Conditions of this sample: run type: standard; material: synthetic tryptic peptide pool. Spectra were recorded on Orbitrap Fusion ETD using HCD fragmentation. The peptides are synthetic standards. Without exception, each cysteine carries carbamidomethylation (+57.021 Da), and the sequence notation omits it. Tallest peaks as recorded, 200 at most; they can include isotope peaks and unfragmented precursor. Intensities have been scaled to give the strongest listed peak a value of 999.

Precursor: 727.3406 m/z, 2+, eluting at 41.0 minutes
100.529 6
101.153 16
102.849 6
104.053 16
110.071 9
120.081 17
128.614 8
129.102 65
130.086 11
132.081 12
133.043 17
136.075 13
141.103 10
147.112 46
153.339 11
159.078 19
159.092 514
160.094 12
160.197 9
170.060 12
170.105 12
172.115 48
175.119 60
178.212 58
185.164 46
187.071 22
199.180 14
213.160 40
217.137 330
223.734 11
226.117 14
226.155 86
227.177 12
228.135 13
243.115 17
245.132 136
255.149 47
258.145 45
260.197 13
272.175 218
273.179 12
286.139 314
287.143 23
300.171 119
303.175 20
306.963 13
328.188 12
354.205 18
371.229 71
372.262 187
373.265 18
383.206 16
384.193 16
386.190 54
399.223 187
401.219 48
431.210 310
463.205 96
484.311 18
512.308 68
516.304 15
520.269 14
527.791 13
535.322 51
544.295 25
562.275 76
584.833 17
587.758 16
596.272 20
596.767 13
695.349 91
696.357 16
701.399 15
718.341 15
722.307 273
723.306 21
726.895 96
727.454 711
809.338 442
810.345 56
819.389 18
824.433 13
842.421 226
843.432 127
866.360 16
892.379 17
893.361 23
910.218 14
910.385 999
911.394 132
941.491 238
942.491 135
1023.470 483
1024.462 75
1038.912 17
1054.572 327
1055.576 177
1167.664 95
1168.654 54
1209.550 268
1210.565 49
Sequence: MLWITSCVCQR (confident)
Mods: only the fixed ones; Molecular formula: C61H100N18O17S3; Error: -0.7 ppm; Intensity explained: 53%; Bonds covered: 9 of 10; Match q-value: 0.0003; Measured neutral mass: 1452.667 Da; Order not fixed by the main ion series: M1-L2
Ions assigned: 910.385: y7, 159.092: imm W, 1023.470: y8, 809.338: y6, 217.137: a2, 431.210: b3, 722.307: y5, 1209.550: y9, 272.175: internal LW-28, 245.132: b2, 911.394: y7 isotope, 300.171: internal LW, 463.205: y3, 562.275: y4, 1024.462: y8 isotope, 175.119: y1, 810.345: y6 isotope, 1210.565: y9 isotope, 401.219: internal WIT, 544.295: b4, 893.361: y7-17, 723.306: y5 isotope, 303.175: y2, 596.272: y9-18^2, 133.043: imm C(cam), 383.206: internal WIT-18, 104.053: imm M, 718.341: prec-18^2, 516.304: a4, 596.767: y9-18^2 isotope, 273.179: internal LW-28 isotope, 160.094: imm W isotope